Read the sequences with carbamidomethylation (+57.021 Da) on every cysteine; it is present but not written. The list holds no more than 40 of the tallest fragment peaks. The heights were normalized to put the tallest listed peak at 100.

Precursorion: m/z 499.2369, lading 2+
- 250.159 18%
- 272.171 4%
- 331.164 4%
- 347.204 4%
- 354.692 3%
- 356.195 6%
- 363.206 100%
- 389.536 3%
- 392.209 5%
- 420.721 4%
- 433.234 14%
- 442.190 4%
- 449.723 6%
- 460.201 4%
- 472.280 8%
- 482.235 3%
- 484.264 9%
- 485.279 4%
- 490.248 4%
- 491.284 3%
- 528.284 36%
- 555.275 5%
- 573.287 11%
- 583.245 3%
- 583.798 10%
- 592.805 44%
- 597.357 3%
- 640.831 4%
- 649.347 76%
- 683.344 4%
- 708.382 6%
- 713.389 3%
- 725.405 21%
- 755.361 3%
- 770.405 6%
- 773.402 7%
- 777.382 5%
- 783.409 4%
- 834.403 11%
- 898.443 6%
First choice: YGSAM[+15.9949]PVEK (confidence 90%)
Chemical formula: C43H68N10O15S
Monoisotopic mass: 996.4586 Da
Mass error: +0.6 ppm
Explained intensity: 6%
Bond coverage: 3 of 8
From protein: Phosphatidylserine decarboxylase proenzyme (psd, Q1D614)
Protein positions: 228-236
Residues the ladder does not order: S3-M5, P6-K9
Peak labels:
  472.28 y4
  777.38 y7
  834.40 y8
  770.41 y8-64

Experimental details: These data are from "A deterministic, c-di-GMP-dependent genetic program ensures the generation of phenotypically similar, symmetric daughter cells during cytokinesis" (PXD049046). The sample material stems from Myxococcus xanthus. Proteolytic enzyme: trypsin. How were the spectra acquired? On Orbitrap Exploris 480, using HCD.